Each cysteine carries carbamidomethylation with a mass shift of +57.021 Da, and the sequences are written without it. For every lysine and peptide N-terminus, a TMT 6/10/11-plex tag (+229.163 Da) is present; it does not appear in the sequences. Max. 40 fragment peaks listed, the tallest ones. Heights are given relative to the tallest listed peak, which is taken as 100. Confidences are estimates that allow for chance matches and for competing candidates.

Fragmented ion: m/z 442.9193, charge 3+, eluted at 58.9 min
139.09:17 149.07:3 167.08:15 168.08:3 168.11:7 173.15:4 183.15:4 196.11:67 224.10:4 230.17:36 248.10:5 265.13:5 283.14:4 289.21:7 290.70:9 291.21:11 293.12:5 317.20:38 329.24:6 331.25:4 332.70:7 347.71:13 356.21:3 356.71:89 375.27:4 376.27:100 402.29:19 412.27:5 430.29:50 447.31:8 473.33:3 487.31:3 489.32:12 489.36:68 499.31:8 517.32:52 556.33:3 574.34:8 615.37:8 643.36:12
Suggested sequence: SLSGS(ph)PLK
Probability: 99%
Could also be: none in contention
Mods: phosphorylation on S5 | Molecular formula: C50[13C]8H102N11[15N]2O19P | Monoisotopic mass: 1325.7362 Da | Precursor mass error: -0.1 ppm | Share of listed intensity explained: 57% | Bonds covered: 6 of 7 | Protein match: Tyrosine-protein kinase BAZ1B (BAZ1B, Q9UIG0) | Residues: 345-352 | Order not shown by the fragments: S5-P6
What each peak is:
- 230.17: whole tag
- 289.21: a1
- 317.20: b1
- 376.27: y1
- 402.29: a2
- 412.27: b2-18
- 430.29: b2
- 489.32: a3
- 489.36: y2
- 499.31: b3-18
- 517.32: b3
- 556.33: b4-18
- 574.34: b4
- 643.36: b5-98

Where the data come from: The sample was obtained from Homo sapiens. Enzyme used for proteolysis: trypsin. The experiment used Q Exactive as its mass spectrometer.